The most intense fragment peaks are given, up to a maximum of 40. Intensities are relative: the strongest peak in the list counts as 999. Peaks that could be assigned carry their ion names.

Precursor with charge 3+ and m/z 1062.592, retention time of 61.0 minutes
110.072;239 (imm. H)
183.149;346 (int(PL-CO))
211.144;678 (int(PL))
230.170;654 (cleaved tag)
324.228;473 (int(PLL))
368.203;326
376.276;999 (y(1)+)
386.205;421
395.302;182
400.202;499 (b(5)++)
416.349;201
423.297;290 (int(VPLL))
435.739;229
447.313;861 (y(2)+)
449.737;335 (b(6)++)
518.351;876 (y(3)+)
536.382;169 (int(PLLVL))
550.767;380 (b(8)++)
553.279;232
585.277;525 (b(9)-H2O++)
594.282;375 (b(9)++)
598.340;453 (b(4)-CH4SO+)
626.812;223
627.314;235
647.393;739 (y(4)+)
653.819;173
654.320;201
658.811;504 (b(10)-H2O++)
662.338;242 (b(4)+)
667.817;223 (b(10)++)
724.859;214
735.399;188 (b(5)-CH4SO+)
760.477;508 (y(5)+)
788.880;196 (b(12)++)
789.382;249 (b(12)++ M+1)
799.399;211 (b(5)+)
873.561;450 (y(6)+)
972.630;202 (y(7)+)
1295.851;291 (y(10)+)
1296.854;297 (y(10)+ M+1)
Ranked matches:
1. [TMT6plex]-AVM[Oxidation]DHVSDSFLETNVPLLVLIEAAK[TMT6plex] (99%)
PTMs: a TMT 6/10/11-plex tag on the N-terminus, oxidation on M3 and a TMT 6/10/11-plex tag on K25
Elemental formula: C138[13C]8H239N31[15N]2O43S
Share of listed intensity explained: 83%
From protein: Catenin alpha-1 (Ctnna1, P26231)
Protein positions: 385-409
Taxon: Mus musculus
Neutral mass: 3184.754 Da
Order not shown by the fragments: A1-D4, S7-D8, L11-E12, T13-V15, P16-L18

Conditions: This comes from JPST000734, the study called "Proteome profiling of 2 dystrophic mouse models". Sample from Mus musculus. Proteolysis: trypsin. The peptide ions were fragmented by HCD; the mass spectrometer was Q Exactive.